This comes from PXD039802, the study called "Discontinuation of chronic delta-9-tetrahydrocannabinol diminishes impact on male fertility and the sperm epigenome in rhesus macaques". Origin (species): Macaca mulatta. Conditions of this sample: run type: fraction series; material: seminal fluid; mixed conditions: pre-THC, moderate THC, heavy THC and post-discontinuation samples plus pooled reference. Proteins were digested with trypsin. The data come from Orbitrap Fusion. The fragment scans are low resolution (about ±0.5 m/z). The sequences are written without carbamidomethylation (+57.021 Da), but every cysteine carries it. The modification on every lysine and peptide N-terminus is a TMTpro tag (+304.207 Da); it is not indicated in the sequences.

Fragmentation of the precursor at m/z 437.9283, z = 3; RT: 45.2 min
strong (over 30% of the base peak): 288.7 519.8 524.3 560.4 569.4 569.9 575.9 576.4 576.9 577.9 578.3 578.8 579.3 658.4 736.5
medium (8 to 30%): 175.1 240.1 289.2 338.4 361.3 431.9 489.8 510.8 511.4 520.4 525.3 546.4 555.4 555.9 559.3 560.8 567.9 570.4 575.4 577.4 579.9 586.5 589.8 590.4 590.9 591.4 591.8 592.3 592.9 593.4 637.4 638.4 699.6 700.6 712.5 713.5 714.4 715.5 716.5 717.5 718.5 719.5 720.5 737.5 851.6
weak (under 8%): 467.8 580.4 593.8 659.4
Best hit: RDVIYSVR - 0.99
PTMs: only the fixed ones
Formula: C52[13C]7H99N15[15N]2O16
Mass error: -0.0 ppm
Matched intensity: 37%
Bonds covered: 7 of 7
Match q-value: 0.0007
Source protein: Probable threonine protease PRSS50 (PRSS50, A0A5F7ZGK0)
Protein positions: 405-412
Species: Macaca mulatta
Assigned peaks: 175.1 y1, 361.3 y3, 524.3 y4, 637.4 y5, 736.5 y6, 851.6 y7, 576.4 b2, 288.7 b2++, 338.4 b3++, 519.8 b6++, 569.4 b7++, 559.3 b2-NH3, 658.4 b3-NH3, 510.8 b6-H2O++, 560.4 b7-H2O++, 431.9 precursor-H2O+++, 525.3 y4 isotope, 638.4 y5 isotope, 659.4 b3-NH3 isotope, 737.5 y6 isotope